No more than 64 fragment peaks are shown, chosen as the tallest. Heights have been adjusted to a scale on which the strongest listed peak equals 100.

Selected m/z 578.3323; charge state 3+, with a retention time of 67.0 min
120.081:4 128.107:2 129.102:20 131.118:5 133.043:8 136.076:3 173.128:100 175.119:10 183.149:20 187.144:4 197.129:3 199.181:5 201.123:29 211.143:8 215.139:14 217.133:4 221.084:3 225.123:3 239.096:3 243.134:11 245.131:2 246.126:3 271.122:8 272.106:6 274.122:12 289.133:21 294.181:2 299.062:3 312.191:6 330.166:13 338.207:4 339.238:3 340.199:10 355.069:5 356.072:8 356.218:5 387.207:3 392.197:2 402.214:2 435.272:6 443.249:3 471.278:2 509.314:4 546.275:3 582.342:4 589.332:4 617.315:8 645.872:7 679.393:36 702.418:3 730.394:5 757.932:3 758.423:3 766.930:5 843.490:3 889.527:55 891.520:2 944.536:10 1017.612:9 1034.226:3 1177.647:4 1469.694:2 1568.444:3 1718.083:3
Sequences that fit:
- SLEILC[Carbamidomethyl]KPIPFFLR - 99%
Formula: C83H133N19O19S
Error: +0.3 ppm
Intensity explained: 77%
Cleavages seen: 10 of 13
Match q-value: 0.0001
Source protein: Large ribosomal subunit protein uL15m (Mrpl15, Q9CPR5)
Location: 182-195
Measured neutral mass: 1731.975 Da
Marked peaks: y1 at 175.119, y3 at 435.272, y4 at 582.342, y5 at 679.393, y5++ at 340.199, y7 at 889.527, y8 at 1017.612, y8++ at 509.314, y9 at 1177.647, y9++ at 589.332, y10++ at 645.872, y11++ at 702.418, y12++ at 766.930, b2 at 201.123, b3 at 330.166, b4 at 443.249, y12-H2O++ at 757.932, y12-NH3++ at 758.423, a2 at 173.128, internal PI-CO at 183.149, internal PI at 211.143, internal LE-CO at 215.139, internal PF-CO at 217.133, internal LE-H2O at 225.123, internal LE at 243.134, internal PF at 245.131, internal LC[Carbamidomethyl]-CO at 246.126, internal LC[Carbamidomethyl] at 274.122, internal C[Carbamidomethyl]K at 289.133, internal LEI-H2O at 338.207, internal KPI at 339.238, internal LEI at 356.218, internal ILC[Carbamidomethyl] at 387.207, internal PFF at 392.197, internal LC[Carbamidomethyl]K at 402.214, imm F at 120.081, imm C(cam) at 133.043

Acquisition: In terms of species, the sample is from Mus musculus. Streptavidin pull-down with biotinylated peptides, short SDS-PAGE run, in-gel reduction/alkylation and trypsin digestion; nanoLC C18 60 min gradient, Q Exactive Plus DDA top20; Proteome Discoverer label-free quantification. Sample details: strain: E14 mouse embryonic stem cells; material: cell lysate; genotype: stable expression of human PADI4; extract: cyclic peptide pull-down. The sample was digested using trypsin. Fragmentation by HCD.